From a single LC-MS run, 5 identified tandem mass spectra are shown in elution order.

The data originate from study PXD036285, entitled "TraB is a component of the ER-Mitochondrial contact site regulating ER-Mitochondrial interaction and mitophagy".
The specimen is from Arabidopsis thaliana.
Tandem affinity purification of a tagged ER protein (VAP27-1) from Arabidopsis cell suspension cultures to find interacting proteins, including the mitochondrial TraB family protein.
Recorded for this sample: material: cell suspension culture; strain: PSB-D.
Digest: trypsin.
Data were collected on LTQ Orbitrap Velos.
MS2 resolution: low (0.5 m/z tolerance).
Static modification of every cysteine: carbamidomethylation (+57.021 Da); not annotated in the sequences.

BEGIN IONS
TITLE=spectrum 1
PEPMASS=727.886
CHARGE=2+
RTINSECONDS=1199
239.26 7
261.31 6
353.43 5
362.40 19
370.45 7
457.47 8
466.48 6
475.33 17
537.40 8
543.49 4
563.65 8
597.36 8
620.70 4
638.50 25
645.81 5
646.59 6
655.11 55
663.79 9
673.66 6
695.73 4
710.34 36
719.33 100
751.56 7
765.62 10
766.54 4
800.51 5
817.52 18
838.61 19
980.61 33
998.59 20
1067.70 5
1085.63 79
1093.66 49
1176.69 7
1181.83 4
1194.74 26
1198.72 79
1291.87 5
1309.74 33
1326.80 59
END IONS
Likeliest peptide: KQISCSLYLTNK 99%
Mods: only the fixed ones; Theoretical neutral mass: 1453.7599 Da; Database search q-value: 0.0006; Observed mass: 1453.757 Da
Fragment ions: {"y2": 261.31, "y3": 362.40, "y4": 475.33, "y5": 638.50, "y6": 751.56, "y7": 838.61, "y8": 998.59, "y9": 1085.63, "y9(2+)": 543.49, "y10": 1198.72, "y11": 1326.80, "y11(2+)": 663.79, "b3": 370.45, "b7": 817.52, "b8": 980.61, "b9": 1093.66, "b10": 1194.74, "y9-H2O": 1067.70, "y10-NH3": 1181.83, "y11-NH3": 1309.74, "b2-H2O": 239.26, "b3-NH3": 353.43, "b7-NH3": 800.51, "b10-H2O": 1176.69, "b11-NH3": 1291.87, "b11(2+) or y11-H2O(2+)": 655.11, "prec-H2O(2+)": 719.33}

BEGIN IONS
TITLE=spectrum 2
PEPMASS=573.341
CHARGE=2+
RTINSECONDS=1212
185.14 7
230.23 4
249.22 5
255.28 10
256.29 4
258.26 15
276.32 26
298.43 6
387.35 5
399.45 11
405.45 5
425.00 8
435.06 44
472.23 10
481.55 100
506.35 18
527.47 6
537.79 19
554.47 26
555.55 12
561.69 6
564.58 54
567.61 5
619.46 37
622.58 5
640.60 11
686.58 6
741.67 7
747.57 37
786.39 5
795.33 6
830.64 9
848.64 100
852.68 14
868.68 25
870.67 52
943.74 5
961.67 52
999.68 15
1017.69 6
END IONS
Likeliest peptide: ALITKLTEEK 99%
Mods: none; Theoretical neutral mass: 1144.6703 Da; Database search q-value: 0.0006; Observed mass: 1144.667 Da
Fragment ions: {"y2": 276.32, "y3": 405.45, "y4": 506.35, "y5": 619.46, "y6": 747.57, "y7": 848.64, "y7(2+)": 425.00, "y8": 961.67, "y8(2+)": 481.55, "b2": 185.14, "b3": 298.43, "b4": 399.45, "b5": 527.47, "b6": 640.60, "b7": 741.67, "b8": 870.67, "b9": 999.68, "y2-H2O": 258.26, "y3-H2O": 387.35, "y7-H2O": 830.64, "y8-H2O": 943.74, "b6-H2O": 622.58, "b8-H2O": 852.68, "prec-H2O(2+)": 564.58}

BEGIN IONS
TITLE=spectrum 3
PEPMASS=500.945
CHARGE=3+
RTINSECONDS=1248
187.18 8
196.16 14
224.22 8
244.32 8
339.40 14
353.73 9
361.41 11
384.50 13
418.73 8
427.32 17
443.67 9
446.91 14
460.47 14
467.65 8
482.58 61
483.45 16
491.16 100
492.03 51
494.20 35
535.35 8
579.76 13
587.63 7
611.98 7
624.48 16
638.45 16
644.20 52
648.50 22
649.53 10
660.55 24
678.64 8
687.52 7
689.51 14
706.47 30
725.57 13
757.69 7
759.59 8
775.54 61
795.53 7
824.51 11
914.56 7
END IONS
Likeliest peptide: TLKGTFFGNYKPK 99%
Mods: none; Theoretical neutral mass: 1499.8136 Da; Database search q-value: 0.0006; Observed mass: 1499.813 Da
Fragment ions: {"y2": 244.32, "y4": 535.35, "y6": 706.47, "y6(2+)": 353.73, "y10(2+)": 579.76, "y11(2+)": 644.20, "y12(3+)": 467.65, "b6": 648.50, "b7": 795.53}

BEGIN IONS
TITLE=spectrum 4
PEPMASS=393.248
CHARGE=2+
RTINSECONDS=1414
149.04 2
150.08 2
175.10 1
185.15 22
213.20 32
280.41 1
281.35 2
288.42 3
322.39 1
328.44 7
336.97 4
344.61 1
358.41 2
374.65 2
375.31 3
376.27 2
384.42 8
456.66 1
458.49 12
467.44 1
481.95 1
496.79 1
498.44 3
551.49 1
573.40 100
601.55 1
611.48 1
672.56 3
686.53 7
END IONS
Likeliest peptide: VLDGLIR 98%
Mods: none; Theoretical neutral mass: 784.4807 Da; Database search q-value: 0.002; Observed mass: 784.481 Da
Fragment ions: {"y2": 288.42, "y4": 458.49, "y5": 573.40, "y6": 686.53, "b2": 213.20, "b3": 328.44, "b5": 498.44, "a2": 185.15}

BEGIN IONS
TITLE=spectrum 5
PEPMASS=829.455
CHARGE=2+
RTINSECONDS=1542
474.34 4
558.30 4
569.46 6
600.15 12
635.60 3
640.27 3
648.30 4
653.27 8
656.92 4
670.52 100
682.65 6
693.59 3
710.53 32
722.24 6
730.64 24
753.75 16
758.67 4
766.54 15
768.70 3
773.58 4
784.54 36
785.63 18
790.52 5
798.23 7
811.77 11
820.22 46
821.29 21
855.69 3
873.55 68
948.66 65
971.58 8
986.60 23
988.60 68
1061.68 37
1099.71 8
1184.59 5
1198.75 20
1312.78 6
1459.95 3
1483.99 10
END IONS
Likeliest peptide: VVFNHLYDPVSLVR 99%
Mods: none; Theoretical neutral mass: 1656.8988 Da; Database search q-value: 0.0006; Observed mass: 1656.895 Da
Fragment ions: {"y4": 474.34, "y6": 670.52, "y8": 948.66, "y9": 1061.68, "y10": 1198.75, "y10(2+)": 600.15, "y11": 1312.78, "y11(2+)": 656.92, "y12": 1459.95, "y12(2+)": 730.64, "b6": 710.53, "b7": 873.55, "b8": 988.60, "b10": 1184.59, "b13": 1483.99, "b6-NH3": 693.59, "b7-H2O": 855.69, "b8-NH3": 971.58, "a5": 569.46, "a6": 682.65, "prec-H2O(2+)": 820.22}